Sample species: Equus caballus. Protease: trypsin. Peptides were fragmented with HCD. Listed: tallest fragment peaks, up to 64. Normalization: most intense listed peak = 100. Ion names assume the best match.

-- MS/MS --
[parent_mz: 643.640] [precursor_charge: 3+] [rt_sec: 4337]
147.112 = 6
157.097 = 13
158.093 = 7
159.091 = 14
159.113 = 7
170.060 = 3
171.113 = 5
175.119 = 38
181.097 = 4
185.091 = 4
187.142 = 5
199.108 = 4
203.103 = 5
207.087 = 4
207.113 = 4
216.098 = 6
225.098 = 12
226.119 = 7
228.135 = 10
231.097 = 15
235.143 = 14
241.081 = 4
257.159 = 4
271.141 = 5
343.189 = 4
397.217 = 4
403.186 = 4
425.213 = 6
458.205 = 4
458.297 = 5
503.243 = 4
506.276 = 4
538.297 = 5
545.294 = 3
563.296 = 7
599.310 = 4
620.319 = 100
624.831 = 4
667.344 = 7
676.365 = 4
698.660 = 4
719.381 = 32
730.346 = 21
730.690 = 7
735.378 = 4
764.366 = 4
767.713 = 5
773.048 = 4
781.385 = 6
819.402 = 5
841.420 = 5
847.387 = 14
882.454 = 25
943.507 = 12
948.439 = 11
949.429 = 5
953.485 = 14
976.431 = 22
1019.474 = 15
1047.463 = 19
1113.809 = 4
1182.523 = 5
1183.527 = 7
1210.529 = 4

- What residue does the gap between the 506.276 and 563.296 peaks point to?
  Measured gap 57.020 versus residue mass 57.021: a match to glycine (G).

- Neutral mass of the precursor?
  Using (m/z − 1.00728) × 3, the mass is 1927.898 Da.

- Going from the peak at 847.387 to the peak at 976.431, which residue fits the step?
  Measured gap 129.044 versus residue mass 129.043: a match to glutamate (E).

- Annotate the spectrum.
  175.119: y1 +R, 506.276: y4 +TMV, 563.296: y5 +G, 620.319: y6 +G, 719.381: y7 +V, 882.454: y8 +Y, 953.485: y9 +A, 343.189: b2 +WR, 847.387: b6, 976.431: b7 +E, 1047.463: b8 +A, 1210.529: b9 +Y, 158.093: y1-NH3, 257.159: y2-NH3, 545.294: y5-H2O, 948.439: a7, 1019.474: a8, 157.097: internal VG, 216.098: internal GGT, 159.091: imm(W)

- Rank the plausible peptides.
  WRDFNQEAYVGGTMVR - almost certain

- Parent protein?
  Polypeptide N-acetylgalactosaminyltransferase (GALNT2, A0A9L0SRA1), residues 78 to 93.

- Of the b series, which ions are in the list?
  b2, b6, b7, b8 and b9.

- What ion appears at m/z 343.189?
  m/z 343.189 is identified as b2, representing the first 2 residues (WR), charge 1+.

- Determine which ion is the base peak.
  m/z 620.319: y6, the last 6 residues (GGTMVR), charge 1+.